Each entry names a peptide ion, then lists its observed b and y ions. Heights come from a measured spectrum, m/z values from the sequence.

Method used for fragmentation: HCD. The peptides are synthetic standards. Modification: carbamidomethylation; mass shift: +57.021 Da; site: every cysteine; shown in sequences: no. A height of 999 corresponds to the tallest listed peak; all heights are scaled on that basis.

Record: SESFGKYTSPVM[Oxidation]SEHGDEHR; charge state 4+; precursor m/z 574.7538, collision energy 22
175.119,12 y1
217.082,282 b2
304.114,42 b3
312.178,19 y2
437.191,251 y11 3+
450.709,29 b8 2+
466.202,42 y12 3+
494.225,37 b9 2+
499.884,11 y13 3+
554.239,20 y14 3+
557.223,59 y9 2+
606.757,35 y10 2+
615.944,92 y16 3+
655.283,378 y11 2+
664.967,118 y17 3+
693.978,999 y18 3+
698.799,106 y12 2+
736.992,23 y19 3+
749.323,42 y13 2+
830.855,25 y14 2+
900.410,24 b8
987.442,49 b9

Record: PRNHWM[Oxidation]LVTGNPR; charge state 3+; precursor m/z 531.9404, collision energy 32
175.119,27 y1
253.135,48 b4 2+
254.161,37 b2
272.172,72 y2
272.646,8 y5 2+
322.180,8 y6 2+
346.175,360 b5 2+
368.204,26 b3
386.215,33 y3
419.693,863 b6 2+
443.236,215 y4
476.235,392 b7 2+
505.263,636 b4
525.769,79 b8 2+
544.284,999 y5
545.279,232 y9 2+
576.293,14 b9 2+
643.352,523 y6
661.825,15 b11 2+
691.342,69 b5
756.436,517 y7
838.378,35 b6
903.472,117 y8
951.462,23 b7
1089.551,12 y9

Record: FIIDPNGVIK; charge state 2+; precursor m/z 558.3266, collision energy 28
147.113,17 y1
260.197,20 y2
261.160,408 b2
314.195,38 y6 2+
359.265,7 y3
374.244,22 b3
416.287,14 y4
428.250,13 y8 2+
484.792,10 y9 2+
489.271,30 b4
530.330,11 y5
627.382,669 y6
742.409,339 y7
855.493,999 y8
968.578,51 y9

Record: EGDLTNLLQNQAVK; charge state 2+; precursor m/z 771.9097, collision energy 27
147.113,229 y1
246.181,118 y2
302.098,346 b3
317.218,134 y3
415.182,66 b4
445.277,98 y4
514.298,15 y9 2+
516.230,107 b5
559.320,332 y5
564.822,36 y10 2+
621.364,29 y11 2+
630.273,73 b6
687.378,641 y6
743.357,159 b7
800.462,999 y7
856.441,77 b8
913.547,398 y8
984.500,30 b9
1027.589,685 y9
1098.543,11 b10
1128.637,565 y10
1226.601,16 b11
1241.721,57 y11
1297.638,26 b12
1356.748,12 y12
1396.707,28 b13

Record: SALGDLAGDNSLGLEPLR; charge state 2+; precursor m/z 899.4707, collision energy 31
159.076,117 b2
175.119,100 y1
272.160,121 b3
288.203,15 y2
329.182,54 b4
385.256,594 y3
444.209,200 b5
514.298,244 y4
557.293,82 b6
557.299,82 y10 2+
621.328,9 y12 2+
627.382,62 y5
628.330,51 b7
677.870,8 y13 2+
684.404,343 y6
797.488,121 y7
800.378,11 b9
820.436,9 y16 2+
884.520,136 y8
914.421,9 b10
998.563,282 y9
1001.453,8 b11
1113.590,149 y10
1170.611,999 y11
1241.648,759 y12
1354.733,181 y13
1469.759,91 y14
1526.781,173 y15
1639.865,13 y16